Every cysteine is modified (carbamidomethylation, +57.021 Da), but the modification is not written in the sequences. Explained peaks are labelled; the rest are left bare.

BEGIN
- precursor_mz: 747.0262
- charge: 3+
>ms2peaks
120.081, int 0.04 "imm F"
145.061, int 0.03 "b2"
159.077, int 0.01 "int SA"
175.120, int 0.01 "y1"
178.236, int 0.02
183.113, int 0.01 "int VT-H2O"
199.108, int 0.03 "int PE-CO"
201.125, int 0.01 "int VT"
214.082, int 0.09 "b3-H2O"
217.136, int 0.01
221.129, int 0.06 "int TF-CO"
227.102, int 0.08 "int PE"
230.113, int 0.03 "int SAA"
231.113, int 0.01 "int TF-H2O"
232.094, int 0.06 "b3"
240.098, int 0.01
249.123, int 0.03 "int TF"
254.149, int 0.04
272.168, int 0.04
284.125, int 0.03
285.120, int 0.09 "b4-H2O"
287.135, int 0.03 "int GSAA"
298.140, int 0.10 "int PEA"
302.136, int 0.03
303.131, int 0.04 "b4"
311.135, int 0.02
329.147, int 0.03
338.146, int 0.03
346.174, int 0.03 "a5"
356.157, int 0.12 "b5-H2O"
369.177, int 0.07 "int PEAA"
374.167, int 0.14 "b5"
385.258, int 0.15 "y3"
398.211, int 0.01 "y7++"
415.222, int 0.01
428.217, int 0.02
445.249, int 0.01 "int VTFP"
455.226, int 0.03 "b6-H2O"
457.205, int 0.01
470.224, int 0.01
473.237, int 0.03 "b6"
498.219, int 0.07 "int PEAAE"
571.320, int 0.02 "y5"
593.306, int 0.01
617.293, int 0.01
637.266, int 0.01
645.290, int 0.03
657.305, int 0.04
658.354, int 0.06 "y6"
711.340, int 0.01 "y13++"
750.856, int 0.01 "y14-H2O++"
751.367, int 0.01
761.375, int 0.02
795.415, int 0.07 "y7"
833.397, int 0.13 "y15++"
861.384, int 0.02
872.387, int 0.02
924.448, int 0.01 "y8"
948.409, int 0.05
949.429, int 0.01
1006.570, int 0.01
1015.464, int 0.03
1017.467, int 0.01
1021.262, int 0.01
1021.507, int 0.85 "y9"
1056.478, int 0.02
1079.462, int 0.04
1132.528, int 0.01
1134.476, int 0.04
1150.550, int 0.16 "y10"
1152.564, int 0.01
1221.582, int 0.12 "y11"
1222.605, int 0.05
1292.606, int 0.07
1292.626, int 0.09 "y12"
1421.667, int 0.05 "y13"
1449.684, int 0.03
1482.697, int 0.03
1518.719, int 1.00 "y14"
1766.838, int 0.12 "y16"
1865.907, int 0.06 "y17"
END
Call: SGSAAVTFPEAAEPEHSADLPR (confidence 99%)
Mods: none
Formula: C96H147N27O35
Precursor error: +0.7 ppm
Share of listed intensity explained: 82%
Cleavages seen: 18 of 21

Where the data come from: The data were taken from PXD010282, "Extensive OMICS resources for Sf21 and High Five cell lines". Species in the dataset: Spodoptera frugiperda and Trichoplusia ni. Sample conditions: strain: High Five; material: cells; extract: tryptic peptides, high pH reversed-phase prefractionated; method: MaxQuant Andromeda peak list, HCD FTMS. Proteolysis was carried out with trypsin. These are deconvoluted peaks, so an ion of higher charge, the precursor included, can appear at its 1+ m/z.